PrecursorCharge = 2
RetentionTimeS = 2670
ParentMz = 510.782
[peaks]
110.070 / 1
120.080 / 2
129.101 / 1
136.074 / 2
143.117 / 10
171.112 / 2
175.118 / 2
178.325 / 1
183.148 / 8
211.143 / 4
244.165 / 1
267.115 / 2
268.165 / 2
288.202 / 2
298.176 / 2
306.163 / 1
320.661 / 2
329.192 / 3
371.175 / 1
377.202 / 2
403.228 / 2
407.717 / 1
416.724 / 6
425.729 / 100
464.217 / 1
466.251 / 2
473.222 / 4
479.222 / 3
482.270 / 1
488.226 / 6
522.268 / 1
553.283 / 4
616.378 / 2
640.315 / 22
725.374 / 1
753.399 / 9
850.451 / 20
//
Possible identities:
1. GLPLSSHGPR (very high)
PTMs: none | Elemental formula: C44H73N15O13 | Calculated monoisotopic mass: 1019.5512 Da | Backbone bonds with an ion: 8 of 9 | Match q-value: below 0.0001 | Observed mass: 1019.549 Da
Ion assignments:
* 175.118 = y1
* 329.192 = y3
* 466.251 = y4
* 553.283 = y5
* 640.315 = y6
* 320.661 = y6 2+
* 753.399 = y7
* 377.202 = y7 2+
* 850.451 = y8
* 425.729 = y8 2+
* 482.270 = y9 2+
* 171.112 = b2
* 268.165 = b3
* 416.724 = y8-H2O 2+
* 143.117 = a2
* 183.148 = int. LP-CO
* 211.143 = int. LP
* 298.176 = int. PLS
* 522.268 = int. PLSSH
* 110.070 = imm H

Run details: Organisms in this study: Yarrowia lipolytica and Rhodotorula toruloides. Proteins were cut into peptides with trypsin. The spectra were recorded with HCD fragmentation.